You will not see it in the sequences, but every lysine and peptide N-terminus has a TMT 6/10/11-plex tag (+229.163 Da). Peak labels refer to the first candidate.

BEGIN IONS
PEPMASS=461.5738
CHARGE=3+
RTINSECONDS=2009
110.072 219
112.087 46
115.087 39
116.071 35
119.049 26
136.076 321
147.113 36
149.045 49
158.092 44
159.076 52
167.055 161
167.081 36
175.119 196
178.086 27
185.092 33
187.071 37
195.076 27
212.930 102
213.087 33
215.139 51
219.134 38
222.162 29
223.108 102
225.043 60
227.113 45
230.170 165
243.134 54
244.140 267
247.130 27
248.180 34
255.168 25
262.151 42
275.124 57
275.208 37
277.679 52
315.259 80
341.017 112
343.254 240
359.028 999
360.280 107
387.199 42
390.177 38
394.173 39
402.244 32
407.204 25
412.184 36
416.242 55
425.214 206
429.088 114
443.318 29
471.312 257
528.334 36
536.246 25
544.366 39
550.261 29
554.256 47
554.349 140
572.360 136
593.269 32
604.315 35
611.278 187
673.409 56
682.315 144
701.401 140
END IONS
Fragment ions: 136.076 = immonium Y, 244.140 = y2-H2O, 471.312 = b2, 343.254 = b1, 425.214 = y3, 175.119 = y1, 611.278 = y5, 230.170 = cleaved tag, 682.315 = y6, 701.401 = b4, 554.349 = b3-H2O, 572.360 = b3, 315.259 = a1, 673.409 = a4, 159.076 = internal-GE-CO, 554.256 = y4, 112.087 = immonium R-NH3, 158.092 = y1-NH3, 262.151 = y2, 544.366 = a3, 187.071 = internal-GE, 593.269 = y5-H2O, 443.318 = a2, 536.246 = y4-H2O, 407.204 = y3-H2O
Possible identities: {"LQTEAGEYSR": 0.99}
Elemental formula: C56[13C]4H96N15[15N]O21 | Backbone bonds with an ion: 9 of 9 | Protein: Myosin-1 (MYH1, Q8MJV0)

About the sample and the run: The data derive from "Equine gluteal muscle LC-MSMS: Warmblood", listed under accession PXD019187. organism=Equus caballus. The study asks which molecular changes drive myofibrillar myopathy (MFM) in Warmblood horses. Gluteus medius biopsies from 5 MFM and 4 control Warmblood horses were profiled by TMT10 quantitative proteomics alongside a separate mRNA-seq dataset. Sample details: strain: Warmblood; material: gluteus medius muscle; mixed groups: myofibrillar myopathy and control horses in one TMT10 set; extract: RIPA buffer protein extract, tryptic peptides. For digestion, trypsin was used. The spectra were recorded on Q Exactive HF.